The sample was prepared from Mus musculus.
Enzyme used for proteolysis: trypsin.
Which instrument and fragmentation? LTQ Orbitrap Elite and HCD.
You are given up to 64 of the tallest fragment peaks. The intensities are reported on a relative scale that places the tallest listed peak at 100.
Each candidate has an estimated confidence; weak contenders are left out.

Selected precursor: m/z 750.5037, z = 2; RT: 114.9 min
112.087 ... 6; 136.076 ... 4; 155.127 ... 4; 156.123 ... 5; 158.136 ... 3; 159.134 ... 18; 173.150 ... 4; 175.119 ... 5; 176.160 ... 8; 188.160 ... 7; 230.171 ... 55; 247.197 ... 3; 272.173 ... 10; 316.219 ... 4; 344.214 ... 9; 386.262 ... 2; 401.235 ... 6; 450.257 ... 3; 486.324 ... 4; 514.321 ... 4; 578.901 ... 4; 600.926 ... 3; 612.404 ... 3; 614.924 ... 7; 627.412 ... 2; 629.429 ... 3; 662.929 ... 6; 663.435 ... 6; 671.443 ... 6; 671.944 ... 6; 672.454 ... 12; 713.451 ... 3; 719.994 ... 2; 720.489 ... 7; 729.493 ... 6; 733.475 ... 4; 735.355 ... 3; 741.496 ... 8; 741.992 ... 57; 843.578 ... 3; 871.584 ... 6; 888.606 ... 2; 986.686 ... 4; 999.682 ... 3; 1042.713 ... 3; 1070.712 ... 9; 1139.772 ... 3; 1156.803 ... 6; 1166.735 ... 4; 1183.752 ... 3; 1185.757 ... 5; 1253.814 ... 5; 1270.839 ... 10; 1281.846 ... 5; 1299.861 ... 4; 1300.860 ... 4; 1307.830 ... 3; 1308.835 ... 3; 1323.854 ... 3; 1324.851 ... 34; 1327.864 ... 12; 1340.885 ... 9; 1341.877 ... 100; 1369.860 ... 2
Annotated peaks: 175.119 (y1); 272.173 (y2); 629.429 (y3); 986.686 (y4); 1156.803 (y6); 578.901 (y6 2+); 344.214 (b1); 401.235 (b2); 514.321 (b3); 871.584 (b4); 614.924 (b5 2+); 612.404 (y3-NH3); 1139.772 (y6-NH3); 316.219 (a1); 486.324 (a3); 741.496 (precursor-H2O 2+); 741.992 (precursor-NH3 2+); 112.087 (imm R-NH3); 230.171 (cleaved tag)
Matches:
- [TMT6plex]-NGIK[TMT6plex]K[TMT6plex]PR (secure)
PTMs: a TMT 6/10/11-plex tag on the N-terminus, a TMT 6/10/11-plex tag on K4 and a TMT 6/10/11-plex tag on K5
Molecular formula: C59[13C]12H125N16[15N]3O15
Monoisotopic mass: 1498.9916 Da
Precursor mass error: +0.8 ppm
Cleavages seen: 6 of 6
Residues whose order the peaks leave open: none